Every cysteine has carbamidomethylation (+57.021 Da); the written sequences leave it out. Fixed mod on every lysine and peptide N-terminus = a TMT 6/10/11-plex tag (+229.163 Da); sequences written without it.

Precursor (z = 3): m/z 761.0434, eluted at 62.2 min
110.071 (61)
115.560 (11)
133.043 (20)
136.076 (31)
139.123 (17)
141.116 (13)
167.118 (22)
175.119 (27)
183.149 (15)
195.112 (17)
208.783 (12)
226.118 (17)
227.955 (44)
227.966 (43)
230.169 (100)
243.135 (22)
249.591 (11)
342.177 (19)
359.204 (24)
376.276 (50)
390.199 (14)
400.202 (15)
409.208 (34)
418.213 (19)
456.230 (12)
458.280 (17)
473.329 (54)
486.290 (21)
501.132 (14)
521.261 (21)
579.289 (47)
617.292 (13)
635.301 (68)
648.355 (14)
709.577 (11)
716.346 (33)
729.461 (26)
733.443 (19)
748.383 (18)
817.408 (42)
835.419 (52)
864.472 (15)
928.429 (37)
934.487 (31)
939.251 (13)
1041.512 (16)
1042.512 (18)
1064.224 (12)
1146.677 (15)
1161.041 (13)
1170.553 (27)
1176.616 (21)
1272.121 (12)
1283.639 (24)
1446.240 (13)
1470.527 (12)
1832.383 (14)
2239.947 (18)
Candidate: CSGTISVLELM(ox)EHGYPSR [very high, 99%]
Mods: oxidation on M11
Elemental formula: C94[13C]4H158N25[15N]O32S2
Calculated monoisotopic mass: 2280.1081 Da
Error: +0.1 ppm
Species: Drosophila melanogaster
Labelled peaks: 230.17 is intact tag, 635.30 is b4, 110.07 is imm H, 835.42 is b6, 579.29 is y5, 817.41 is b6-18, 928.43 is y8-64, 716.35 is y6, 136.08 is imm Y, 934.49 is b7, 175.12 is y1, 1170.55 is y10-64, 359.20 is y3, 1283.64 is y11-64, 1176.62 is b9, 133.04 is imm C(cam), 342.18 is y3-17, 748.38 is b5, 1042.51 is y9-64 M+1, 1041.51 is y9-64, 390.20 is b1, 617.29 is b4-18

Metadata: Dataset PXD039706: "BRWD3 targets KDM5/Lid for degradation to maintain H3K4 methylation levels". Sample origin: Drosophila melanogaster. Sample conditions: material: embryos; time: 18-24 h after egg laying; extract: anti-HA immunoprecipitation; mixed conditions: BRWD3-HA IP and Oregon-R control IP, 3 replicates each. The proteins were cleaved with trypsin. Instrument: Orbitrap Fusion (fragmentation by HCD).